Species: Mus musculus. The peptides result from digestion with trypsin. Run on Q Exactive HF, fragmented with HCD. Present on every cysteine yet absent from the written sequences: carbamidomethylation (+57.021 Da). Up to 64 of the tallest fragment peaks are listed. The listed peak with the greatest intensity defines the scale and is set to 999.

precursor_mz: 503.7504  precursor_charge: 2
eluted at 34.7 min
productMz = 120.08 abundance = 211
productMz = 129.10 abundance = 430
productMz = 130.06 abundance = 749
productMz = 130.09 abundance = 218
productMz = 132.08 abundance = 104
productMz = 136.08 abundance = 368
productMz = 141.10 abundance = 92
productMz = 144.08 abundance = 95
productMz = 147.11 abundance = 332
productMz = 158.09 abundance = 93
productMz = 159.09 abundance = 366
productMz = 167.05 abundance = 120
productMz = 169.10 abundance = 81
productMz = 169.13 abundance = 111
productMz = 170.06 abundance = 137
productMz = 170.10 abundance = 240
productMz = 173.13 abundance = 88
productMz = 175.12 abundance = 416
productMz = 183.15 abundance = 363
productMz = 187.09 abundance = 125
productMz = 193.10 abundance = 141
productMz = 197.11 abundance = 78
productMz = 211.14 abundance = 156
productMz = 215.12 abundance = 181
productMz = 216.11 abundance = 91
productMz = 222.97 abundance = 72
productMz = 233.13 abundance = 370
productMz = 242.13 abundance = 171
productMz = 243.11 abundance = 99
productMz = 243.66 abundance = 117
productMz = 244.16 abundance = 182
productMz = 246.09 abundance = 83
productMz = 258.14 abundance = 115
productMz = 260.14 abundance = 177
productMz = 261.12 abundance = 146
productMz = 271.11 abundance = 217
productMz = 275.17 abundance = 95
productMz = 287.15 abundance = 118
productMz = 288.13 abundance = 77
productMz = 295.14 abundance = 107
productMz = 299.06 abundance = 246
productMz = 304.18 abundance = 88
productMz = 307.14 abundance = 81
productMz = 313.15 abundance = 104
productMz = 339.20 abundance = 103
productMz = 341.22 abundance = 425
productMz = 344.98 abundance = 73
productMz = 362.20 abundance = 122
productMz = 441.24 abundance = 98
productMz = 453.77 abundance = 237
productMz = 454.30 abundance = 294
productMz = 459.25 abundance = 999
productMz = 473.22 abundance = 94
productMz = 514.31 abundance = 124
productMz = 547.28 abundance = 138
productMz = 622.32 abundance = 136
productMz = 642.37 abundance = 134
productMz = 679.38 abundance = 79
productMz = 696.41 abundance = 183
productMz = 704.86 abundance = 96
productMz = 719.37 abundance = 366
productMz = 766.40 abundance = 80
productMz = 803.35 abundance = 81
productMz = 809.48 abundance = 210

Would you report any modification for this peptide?
No modifications to list.

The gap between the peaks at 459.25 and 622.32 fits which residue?
Between the peaks lies a gap of 163.07, matching tyrosine (Y), for which the residue mass is 163.06.

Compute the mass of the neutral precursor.
Taking the proton mass 1.00728 off the m/z and then multiplying by 2 gives 1005.486 Da.

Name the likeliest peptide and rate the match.
- WTPYPSQK (99%)

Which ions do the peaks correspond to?
y1-H2O at 129.10 | y1-NH3 at 130.09 | immonium Y at 136.08 | y1 at 147.11 | immonium W at 159.09 | y2-NH3 at 258.14 | a2 at 260.14 | y2 at 275.17 | b2 at 288.13 | PSQ-H2O internal at 295.14 | PSQ internal at 313.15 | y3 at 362.20 | y4-H2O at 441.24 | y4 at 459.25 | y5 at 622.32 | y6 at 719.37

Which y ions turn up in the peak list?
y1, y2, y3, y4, y5 and y6.

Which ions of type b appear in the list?
b2.